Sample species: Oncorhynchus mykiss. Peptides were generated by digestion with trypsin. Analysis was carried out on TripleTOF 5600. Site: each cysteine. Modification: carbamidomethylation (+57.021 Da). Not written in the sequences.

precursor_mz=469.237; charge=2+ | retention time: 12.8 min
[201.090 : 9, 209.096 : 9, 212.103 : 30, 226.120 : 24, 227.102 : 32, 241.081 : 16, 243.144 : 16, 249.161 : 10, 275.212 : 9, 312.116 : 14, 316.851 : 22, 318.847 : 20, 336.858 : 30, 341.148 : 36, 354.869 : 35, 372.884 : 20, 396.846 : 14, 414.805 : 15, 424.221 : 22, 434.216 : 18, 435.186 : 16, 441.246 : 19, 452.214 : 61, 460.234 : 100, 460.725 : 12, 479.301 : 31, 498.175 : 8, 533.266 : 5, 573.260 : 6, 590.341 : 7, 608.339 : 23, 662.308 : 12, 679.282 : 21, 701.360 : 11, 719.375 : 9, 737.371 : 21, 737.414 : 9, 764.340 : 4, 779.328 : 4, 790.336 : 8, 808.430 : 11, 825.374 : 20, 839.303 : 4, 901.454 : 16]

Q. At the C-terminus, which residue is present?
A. Lysine (K)

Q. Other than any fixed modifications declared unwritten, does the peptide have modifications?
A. No, none.

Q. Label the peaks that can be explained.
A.
ion	m/z
y2 +KK	275.212
y4 +GF	479.301
y5 +E	608.339
y6 +E	737.371
y7 +A	808.430
b2 +EA	201.090
y5-H2O	590.341
y6-H2O	719.375
b3-H2O	312.116
b5-H2O	498.175
p-H2O^2+	460.234
p-NH3^2+	460.725

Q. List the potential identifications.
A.
1) EAEEGFKK (0.99)

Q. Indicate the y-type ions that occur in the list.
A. y2, y4, y5, y6 and y7.